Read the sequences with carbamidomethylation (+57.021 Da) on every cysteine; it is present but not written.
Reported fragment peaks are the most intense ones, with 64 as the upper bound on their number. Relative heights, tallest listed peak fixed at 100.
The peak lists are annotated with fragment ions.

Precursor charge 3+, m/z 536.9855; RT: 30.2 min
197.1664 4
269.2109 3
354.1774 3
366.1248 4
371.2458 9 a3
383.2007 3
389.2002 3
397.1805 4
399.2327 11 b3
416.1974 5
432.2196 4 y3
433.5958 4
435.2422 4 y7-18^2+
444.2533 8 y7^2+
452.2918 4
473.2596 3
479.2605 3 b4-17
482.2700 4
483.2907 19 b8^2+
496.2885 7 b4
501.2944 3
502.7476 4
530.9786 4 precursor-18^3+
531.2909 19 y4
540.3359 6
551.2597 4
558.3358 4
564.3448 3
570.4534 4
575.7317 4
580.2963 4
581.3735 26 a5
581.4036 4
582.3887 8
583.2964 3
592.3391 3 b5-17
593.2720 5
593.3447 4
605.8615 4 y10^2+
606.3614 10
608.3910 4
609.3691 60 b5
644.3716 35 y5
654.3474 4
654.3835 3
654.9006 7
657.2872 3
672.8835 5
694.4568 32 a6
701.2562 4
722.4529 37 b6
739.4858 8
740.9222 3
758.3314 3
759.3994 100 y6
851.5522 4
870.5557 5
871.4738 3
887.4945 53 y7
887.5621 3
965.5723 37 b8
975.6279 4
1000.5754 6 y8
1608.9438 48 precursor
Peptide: RLEPLIKDIVEQR
Reliability: high, 99%
Chemical formula: C71H125N21O21
Calculated mass: 1607.9359 Da
Precursor error: -0.8 ppm
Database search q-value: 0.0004

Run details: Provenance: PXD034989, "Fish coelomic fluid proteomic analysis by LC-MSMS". The sample: organism: Oncorhynchus mykiss. Cleaved with trypsin. Analysis was carried out on timsTOF Pro.